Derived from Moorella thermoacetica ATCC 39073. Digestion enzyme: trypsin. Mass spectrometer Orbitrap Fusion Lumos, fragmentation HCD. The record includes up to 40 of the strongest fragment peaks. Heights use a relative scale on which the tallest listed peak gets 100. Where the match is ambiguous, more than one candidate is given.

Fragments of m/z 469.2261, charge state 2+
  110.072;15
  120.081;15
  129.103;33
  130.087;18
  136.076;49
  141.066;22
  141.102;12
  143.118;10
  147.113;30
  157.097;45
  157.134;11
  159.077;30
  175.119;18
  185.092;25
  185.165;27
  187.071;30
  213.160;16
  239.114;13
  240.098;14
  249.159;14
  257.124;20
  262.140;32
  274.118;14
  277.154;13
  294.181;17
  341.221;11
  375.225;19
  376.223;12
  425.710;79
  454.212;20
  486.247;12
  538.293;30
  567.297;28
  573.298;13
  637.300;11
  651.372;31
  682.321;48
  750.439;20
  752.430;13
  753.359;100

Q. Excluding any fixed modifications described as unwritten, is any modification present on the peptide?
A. Yes. What should be reported: carbamidomethylation on C6.

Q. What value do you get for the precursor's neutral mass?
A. 936.438 Da = 2 × (m/z − 1.00728).

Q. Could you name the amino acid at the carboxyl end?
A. Lysine, symbol K.

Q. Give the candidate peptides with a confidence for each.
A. SPADLC[Carbamidomethyl]FK 99%

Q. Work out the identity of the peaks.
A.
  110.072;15 none
  120.081;15 imm. F
  129.103;33 y1-H2O+
  130.087;18 y1-NH3+
  136.076;49 none
  141.066;22 none
  141.102;12 none
  143.118;10 none
  147.113;30 y1+
  157.097;45 a2+
  157.134;11 none
  159.077;30 int(AD-CO)
  175.119;18 none
  185.092;25 b2+
  185.165;27 none
  187.071;30 int(AD)
  213.160;16 none
  239.114;13 none
  240.098;14 none
  249.159;14 none
  257.124;20 none
  262.140;32 none
  274.118;14 none
  277.154;13 y2-NH3+
  294.181;17 y2+
  341.221;11 none
  375.225;19 none
  376.223;12 none
  425.710;79 y7++
  454.212;20 y3+
  486.247;12 none
  538.293;30 none
  567.297;28 y4+
  573.298;13 none
  637.300;11 none
  651.372;31 none
  682.321;48 y5+
  750.439;20 none
  752.430;13 none
  753.359;100 y6+

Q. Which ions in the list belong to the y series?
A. y1, y2, y3, y4, y5, y6 and y7.

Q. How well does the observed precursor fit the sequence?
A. We calculate m/z 469.2260, so the error is +0.2 ppm.

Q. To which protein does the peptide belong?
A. Oxidoreductase FAD/NAD(P)-binding protein (Moth_0816, Q2RKA6), residues 150 to 157; the same sequence is also encoded elsewhere (other genes: 1).

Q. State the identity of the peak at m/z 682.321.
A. You are looking at y5+ at m/z 682.321, which corresponds to the last 5 residues (DLCFK), charge 1+.